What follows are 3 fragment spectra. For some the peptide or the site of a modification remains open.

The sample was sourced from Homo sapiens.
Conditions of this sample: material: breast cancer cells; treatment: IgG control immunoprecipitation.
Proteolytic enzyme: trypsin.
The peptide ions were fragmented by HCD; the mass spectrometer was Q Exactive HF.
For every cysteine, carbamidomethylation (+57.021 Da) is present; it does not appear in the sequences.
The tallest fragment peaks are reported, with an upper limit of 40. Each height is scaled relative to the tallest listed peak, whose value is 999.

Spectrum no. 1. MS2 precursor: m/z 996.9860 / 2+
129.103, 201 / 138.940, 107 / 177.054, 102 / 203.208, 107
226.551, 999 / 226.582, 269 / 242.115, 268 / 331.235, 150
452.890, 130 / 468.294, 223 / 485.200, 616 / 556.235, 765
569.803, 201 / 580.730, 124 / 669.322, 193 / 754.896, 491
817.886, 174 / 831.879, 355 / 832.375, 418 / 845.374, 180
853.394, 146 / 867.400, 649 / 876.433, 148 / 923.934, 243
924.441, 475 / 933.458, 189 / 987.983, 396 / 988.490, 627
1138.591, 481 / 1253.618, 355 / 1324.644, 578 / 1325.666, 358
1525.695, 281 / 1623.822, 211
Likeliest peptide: [+27.9949]-NVQDAIADAEQRGEHALK (prob. 85%)
Calculated mass: 1991.9661 Da
Explained intensity: 74%
Bond coverage: 11 of 17
Precursor neutral mass: 1991.957 Da
Labelled peaks:
m/z 331.235: y3
m/z 468.294: y4
m/z 1138.591: y10
m/z 569.803: y10^2+
m/z 1253.618: y11
m/z 1324.644: y12
m/z 754.896: y14^2+
m/z 1623.822: y15
m/z 876.433: y16^2+
m/z 242.115: b2
m/z 485.200: b4
m/z 556.235: b5
m/z 669.322: b6
m/z 1525.695: b14
m/z 831.879: b15^2+
m/z 867.400: b16^2+
m/z 923.934: b17^2+
m/z 129.103: y1-H2O
m/z 987.983: precursor-H2O^2+
m/z 988.490: precursor-NH3^2+
m/z 832.375: b15^2+ iso1
m/z 924.441: b17^2+ iso1

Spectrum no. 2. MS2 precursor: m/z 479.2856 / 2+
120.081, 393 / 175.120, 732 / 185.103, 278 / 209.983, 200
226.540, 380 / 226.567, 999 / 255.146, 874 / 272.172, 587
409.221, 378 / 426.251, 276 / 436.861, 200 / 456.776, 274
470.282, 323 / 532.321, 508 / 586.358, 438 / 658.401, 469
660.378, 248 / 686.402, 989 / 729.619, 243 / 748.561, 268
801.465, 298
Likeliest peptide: [+27.9949]-RLQLFPR (prob. 85%)
Calculated mass: 956.5556 Da
Explained intensity: 65%
Bond coverage: 5 of 6
Precursor neutral mass: 956.557 Da
Labelled peaks:
m/z 175.120: y1
m/z 272.172: y2
m/z 532.321: y4
m/z 660.378: y5
m/z 185.103: b1
m/z 426.251: b3
m/z 686.402: b5
m/z 255.146: y2-NH3
m/z 409.221: b3-NH3
m/z 658.401: a5
m/z 470.282: precursor-H2O^2+
m/z 120.081: imm(F)

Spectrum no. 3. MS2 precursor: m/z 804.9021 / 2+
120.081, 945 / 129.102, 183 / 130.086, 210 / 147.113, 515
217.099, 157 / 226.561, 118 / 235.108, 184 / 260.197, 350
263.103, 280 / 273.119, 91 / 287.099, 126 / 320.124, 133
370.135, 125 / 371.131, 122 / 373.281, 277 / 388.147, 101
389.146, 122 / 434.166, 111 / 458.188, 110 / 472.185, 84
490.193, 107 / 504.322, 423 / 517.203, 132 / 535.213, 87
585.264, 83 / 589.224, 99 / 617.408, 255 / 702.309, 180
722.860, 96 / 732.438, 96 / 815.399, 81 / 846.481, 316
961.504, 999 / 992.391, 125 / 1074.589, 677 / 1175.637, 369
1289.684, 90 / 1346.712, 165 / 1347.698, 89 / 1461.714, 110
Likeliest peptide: [+27.9949]-AYVEANQM[+15.9949]LGDLIK (prob. 30%)
Precursor neutral mass: 1607.790 Da
Labelled peaks:
m/z 147.113: y1
m/z 260.197: y2
m/z 373.281: y3
m/z 1346.712: y12
m/z 263.103: b2
m/z 129.102: y1-H2O
m/z 130.086: y1-NH3
m/z 235.108: a2